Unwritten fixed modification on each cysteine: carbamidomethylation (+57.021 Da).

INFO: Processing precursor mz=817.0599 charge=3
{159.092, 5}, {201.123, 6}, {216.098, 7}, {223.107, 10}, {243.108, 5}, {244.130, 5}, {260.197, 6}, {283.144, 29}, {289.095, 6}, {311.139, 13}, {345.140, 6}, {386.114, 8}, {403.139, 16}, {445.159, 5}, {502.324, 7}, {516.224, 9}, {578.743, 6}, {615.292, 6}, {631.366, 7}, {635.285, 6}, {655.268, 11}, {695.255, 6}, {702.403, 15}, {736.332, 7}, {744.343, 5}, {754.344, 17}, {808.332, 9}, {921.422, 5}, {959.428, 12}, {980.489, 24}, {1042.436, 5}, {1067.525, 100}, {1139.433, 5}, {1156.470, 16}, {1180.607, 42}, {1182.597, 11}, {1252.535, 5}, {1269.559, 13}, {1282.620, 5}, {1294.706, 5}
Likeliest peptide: FYSQEVCQNLISYDAEELLK
Confidence: 99%
Modifications: only the fixed ones; Elemental formula: C109H165N25O37S; Theoretical neutral mass: 2448.1519 Da; Error: +2.4 ppm; Intensity explained: 78%; Protein match: FAD dependent oxidoreductase domain-containing protein (aq_707, O66924); Residues: 107-126; Taxon: Aquifex aeolicus; Observed mass: 2448.158 Da
Assigned peaks: IS internal = 201.12; SQ internal = 216.10; QN internal = 243.11; y2 = 260.20; a2 = 283.14; CQ internal = 289.10; b2 = 311.14; SQE internal = 345.14; CQN internal = 403.14; DAEE internal = 445.16; y4 = 502.32; CQNL internal = 516.22; y5 = 631.37; b5 = 655.27; y6 = 702.40; b6-H2O = 736.33; b6 = 754.34; y8 = 980.49; b8 = 1042.44; y9 = 1067.53; b9-NH3 = 1139.43; b9 = 1156.47; y10 = 1180.61; b10-NH3 = 1252.54; b10 = 1269.56

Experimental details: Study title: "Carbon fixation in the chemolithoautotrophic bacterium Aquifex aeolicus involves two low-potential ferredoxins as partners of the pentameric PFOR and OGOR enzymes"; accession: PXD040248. The sample material stems from Aquifex aeolicus. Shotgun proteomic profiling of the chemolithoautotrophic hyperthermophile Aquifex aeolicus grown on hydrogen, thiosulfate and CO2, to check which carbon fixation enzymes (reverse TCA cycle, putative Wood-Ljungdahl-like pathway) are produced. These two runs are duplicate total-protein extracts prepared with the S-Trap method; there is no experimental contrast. Peptides were produced with trypsin as the protease. The instrument was Q Exactive, and the fragmentation method was HCD.